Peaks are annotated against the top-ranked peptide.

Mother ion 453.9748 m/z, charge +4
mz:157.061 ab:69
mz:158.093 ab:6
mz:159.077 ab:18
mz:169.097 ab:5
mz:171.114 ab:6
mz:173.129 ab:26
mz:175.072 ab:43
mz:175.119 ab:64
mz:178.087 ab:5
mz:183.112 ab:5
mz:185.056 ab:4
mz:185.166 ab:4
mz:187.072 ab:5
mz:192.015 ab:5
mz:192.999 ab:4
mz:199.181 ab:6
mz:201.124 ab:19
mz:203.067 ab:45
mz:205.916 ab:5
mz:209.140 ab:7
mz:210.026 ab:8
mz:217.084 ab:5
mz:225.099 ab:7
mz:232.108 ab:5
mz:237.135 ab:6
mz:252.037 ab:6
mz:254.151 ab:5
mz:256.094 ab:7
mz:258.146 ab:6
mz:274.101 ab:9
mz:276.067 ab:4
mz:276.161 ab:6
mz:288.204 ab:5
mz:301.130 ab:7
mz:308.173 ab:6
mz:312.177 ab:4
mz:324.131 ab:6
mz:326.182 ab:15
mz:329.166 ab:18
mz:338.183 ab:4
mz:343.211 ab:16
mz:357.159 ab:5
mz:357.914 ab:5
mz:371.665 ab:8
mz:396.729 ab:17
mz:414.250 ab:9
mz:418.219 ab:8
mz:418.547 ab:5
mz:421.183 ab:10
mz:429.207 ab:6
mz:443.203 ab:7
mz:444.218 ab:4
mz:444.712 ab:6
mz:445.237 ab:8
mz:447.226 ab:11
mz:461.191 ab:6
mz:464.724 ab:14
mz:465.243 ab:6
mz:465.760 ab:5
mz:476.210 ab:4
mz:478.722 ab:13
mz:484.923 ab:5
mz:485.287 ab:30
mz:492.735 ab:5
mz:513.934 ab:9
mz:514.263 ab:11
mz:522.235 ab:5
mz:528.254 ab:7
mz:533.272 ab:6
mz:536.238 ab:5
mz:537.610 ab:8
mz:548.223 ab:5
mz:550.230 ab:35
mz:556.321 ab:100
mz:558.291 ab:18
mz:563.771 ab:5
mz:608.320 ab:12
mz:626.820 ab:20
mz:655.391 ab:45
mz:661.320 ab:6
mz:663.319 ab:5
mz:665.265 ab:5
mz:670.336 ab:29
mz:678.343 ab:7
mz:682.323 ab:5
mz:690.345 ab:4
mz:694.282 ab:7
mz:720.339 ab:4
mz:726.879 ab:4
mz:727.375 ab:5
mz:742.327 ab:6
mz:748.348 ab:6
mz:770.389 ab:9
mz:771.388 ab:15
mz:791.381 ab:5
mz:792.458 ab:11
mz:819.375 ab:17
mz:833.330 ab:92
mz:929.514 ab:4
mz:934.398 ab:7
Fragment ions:
- 175.119: y1
- 343.211: y3
- 414.250: y4
- 485.287: y5
- 556.321: y6
- 655.391: y7
- 792.458: y8
- 396.729: y8^2
- 929.514: y9
- 558.291: y11^2
- 626.820: y12^2
- 418.219: y12^3
- 670.336: y13^2
- 447.226: y13^3
- 726.879: y14^2
- 484.923: y14^3
- 770.389: y15^2
- 513.934: y15^3
- 537.610: y16^3
- 203.067: b2
- 274.101: b3
- 158.093: y1-NH3
- 326.182: y3-NH3
- 185.056: b2-H2O
- 256.094: b3-H2O
- 175.072: a2
- 159.077: internal-AS
- 169.097: internal-AP
- 171.114: internal-VA
- 173.129: internal-SL-CO
- 183.112: internal-SL-H2O
- 187.072: internal-DA
- 201.124: internal-SL
- 209.140: internal-HV-CO
- 225.099: internal-SH
- 237.135: internal-HV
- 308.173: internal-HVA
- 324.131: internal-HGE
- 338.183: internal-LSH
- 461.191: internal-HGEH
- 514.263: y15^3 isotope
- 727.375: y14^2 isotope
Proposed peptide: SDASLSHGEHHVAAAPAR
Probability: 99%
Error: +2.1 ppm; Intensity explained: 55%; Observed mass: 1811.870 Da

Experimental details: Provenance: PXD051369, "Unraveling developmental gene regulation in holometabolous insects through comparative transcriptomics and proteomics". Source species: Bombyx mori. Sample conditions: material: whole animal; time: pupa, day 3 post-pupation; stage: pupa. Protease: trypsin. MS instrument: Orbitrap Exploris 480 | fragmentation: HCD.